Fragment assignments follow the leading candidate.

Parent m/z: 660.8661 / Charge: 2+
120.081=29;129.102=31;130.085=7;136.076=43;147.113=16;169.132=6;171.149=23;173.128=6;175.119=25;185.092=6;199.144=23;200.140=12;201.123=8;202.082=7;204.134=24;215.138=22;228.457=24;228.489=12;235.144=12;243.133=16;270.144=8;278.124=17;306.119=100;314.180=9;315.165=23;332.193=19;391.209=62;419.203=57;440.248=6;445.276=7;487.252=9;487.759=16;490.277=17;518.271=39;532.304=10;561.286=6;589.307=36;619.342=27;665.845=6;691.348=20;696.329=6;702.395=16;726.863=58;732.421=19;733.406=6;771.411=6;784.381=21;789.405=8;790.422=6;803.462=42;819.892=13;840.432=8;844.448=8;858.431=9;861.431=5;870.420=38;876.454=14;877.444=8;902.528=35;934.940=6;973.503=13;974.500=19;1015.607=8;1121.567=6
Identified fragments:
- y1, 147.11
- y2, 204.13
- y3, 332.19
- y4, 445.28
- y5, 532.30
- y6, 619.34
- y7, 732.42
- y8, 803.46
- y9, 902.53
- y10, 1015.61
- b3, 306.12
- b4, 419.20
- b5, 518.27
- b6, 589.31
- b7, 702.40
- b9, 876.45
- y1-H2O, 129.10
- y1-NH3, 130.09
- y3-H2O, 314.18
- y3-NH3, 315.17
- b8-H2O, 771.41
- b9-H2O, 858.43
- a3, 278.12
- a4, 391.21
- a5, 490.28
- IS-CO internal, 173.13
- IS internal, 201.12
Rank 1: [-17.0265]-QGHIVAISSIQGK, probability 99%
Molecular formula: C58H97N17O18; Calculated monoisotopic mass: 1319.7197 Da; Error: -1.6 ppm; Bonds covered: 10 of 12; Source protein: Dehydrogenase/reductase SDR family member 7B (DHRS7B, Q6IAN0); Precursor neutral mass: 1319.718 Da; Residues whose order the peaks leave open: Q1-H3

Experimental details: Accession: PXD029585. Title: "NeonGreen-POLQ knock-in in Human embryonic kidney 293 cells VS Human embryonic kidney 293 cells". Sample: Homo sapiens. Experimental condition: strain: HEK-293T; material: nuclear extract; extract: mNeonGreen-Trap immunoprecipitation. The protease here was trypsin. Fragmentation: HCD; instrument: Orbitrap Exploris 480.